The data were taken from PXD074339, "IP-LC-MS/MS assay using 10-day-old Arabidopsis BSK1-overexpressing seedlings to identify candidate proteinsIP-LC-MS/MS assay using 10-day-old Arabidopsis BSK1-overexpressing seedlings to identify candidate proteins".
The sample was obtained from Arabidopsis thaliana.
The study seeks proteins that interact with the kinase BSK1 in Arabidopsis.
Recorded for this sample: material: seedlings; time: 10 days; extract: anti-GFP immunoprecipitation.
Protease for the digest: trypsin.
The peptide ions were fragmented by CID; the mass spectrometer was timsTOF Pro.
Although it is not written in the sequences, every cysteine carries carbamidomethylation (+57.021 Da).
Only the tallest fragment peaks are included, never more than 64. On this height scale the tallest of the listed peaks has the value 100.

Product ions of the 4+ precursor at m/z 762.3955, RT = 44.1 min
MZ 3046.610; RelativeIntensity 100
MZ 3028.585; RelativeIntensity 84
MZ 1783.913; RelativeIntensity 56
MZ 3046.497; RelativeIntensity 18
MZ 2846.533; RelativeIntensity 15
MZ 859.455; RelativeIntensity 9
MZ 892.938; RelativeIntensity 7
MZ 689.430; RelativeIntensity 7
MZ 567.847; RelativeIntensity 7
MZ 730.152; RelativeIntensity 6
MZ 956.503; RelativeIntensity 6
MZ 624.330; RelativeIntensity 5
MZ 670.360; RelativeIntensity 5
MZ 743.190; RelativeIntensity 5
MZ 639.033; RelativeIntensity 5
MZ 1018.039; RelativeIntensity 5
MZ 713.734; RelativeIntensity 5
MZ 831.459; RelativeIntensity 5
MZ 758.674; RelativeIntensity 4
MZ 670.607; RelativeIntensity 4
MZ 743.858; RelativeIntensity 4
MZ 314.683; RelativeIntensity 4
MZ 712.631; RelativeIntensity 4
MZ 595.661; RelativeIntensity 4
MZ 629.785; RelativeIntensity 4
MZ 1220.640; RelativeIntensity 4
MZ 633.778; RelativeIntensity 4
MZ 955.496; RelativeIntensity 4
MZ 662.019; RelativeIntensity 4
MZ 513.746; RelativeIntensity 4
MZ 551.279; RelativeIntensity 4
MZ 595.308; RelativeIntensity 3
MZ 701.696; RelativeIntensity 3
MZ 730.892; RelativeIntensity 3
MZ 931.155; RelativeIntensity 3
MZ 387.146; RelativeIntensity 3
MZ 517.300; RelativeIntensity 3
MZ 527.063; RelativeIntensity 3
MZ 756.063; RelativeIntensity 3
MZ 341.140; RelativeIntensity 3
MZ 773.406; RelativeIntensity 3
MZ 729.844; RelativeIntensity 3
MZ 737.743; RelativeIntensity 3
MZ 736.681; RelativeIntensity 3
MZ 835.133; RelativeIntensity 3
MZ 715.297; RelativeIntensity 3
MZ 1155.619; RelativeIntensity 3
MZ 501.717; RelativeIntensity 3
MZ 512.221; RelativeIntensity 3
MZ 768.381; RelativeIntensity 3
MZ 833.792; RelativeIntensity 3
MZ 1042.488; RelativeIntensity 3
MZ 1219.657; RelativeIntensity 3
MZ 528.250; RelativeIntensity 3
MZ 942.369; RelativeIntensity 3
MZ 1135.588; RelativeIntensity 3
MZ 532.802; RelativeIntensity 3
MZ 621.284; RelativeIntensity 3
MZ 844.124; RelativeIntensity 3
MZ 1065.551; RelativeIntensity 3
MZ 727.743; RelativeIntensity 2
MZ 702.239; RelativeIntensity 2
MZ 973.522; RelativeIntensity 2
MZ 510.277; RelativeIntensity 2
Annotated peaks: 859.455 (y8), 1783.913 (y16), 595.308 (y16(3+)), 956.503 (y17(2+)), 1219.657 (y22(2+)), 2846.533 (y26), 1135.588 (b11)
Assignment: EAGITHEVLNAKPENVEREAEIVAQSGR (prob. 0.60)
Precursor neutral mass: 3045.553 Da